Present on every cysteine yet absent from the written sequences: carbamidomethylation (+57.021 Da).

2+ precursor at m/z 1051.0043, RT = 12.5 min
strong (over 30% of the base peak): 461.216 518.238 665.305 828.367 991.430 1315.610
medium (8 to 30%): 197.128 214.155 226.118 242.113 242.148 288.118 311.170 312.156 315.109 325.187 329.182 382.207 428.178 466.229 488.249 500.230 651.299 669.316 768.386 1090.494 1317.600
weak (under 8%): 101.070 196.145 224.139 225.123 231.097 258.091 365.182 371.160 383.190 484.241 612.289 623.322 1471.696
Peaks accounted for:
ion	m/z
a1	101.07
internal VP	197.13
a2	214.16
b2-H2O	224.14
b2-NH3	225.12
internal PQ	226.12
internal TE	231.10
b2	242.15
internal PC	258.09
internal TEG	288.12
b3-H2O	311.17
b3-NH3	312.16
internal GPC	315.11
internal VPQ	325.19
b3	329.18
b4-H2O	382.21
b4-NH3	383.19
y4	461.22
b5-NH3	484.24
internal PQVY	488.25
y5	518.24
y6	665.31
b7-H2O	669.32
b8-H2O	768.39
y7	828.37
y8	991.43
y9	1090.49
y11	1315.61
y13	1471.70
Proposed peptides:
  QLSATEGVPQVYYFGPCGK (confidence 99%)
Mods: only the fixed ones | Precursor mass error: -2.2 ppm | Bond coverage: 10 of 18 | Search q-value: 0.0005 | Precursor neutral mass: 2099.994 Da

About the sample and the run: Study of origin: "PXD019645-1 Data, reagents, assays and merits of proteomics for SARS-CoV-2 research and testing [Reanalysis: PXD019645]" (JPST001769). Peptides were produced with trypsin as the protease. Source instrument: Orbitrap Fusion Lumos.